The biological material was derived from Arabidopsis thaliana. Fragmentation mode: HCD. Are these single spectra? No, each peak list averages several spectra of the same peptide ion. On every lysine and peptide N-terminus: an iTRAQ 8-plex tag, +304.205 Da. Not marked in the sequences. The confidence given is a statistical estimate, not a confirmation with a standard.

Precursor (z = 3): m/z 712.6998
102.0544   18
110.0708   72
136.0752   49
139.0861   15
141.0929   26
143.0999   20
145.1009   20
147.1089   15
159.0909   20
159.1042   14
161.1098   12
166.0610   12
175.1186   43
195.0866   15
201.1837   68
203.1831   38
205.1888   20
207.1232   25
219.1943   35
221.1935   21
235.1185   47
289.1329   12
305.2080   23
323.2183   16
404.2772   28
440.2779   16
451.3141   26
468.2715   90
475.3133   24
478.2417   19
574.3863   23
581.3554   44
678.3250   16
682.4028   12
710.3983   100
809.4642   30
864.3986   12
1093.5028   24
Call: YIEVPHGATWAEATMR
Confidence in the match: secure, 99%
Share of listed intensity explained: 61% | Residues the ladder does not order: P5-H6, G7-T9, A11-E12, A13-M15
Ion assignments:
102.0544,imm. E
110.0708,imm. H
136.0752,imm. Y
159.0909,imm. W
175.1186,y1
195.0866,internal HG
207.1232,internal PH-CO
235.1185,internal PH
289.1329,y2-NH3
305.2080,tag ion
440.2779,a1
468.2715,b1
478.2417,y4
581.3554,b2
678.3250,y6
682.4028,a3
710.3983,b3
809.4642,b4
864.3986,y7
1093.5028,y10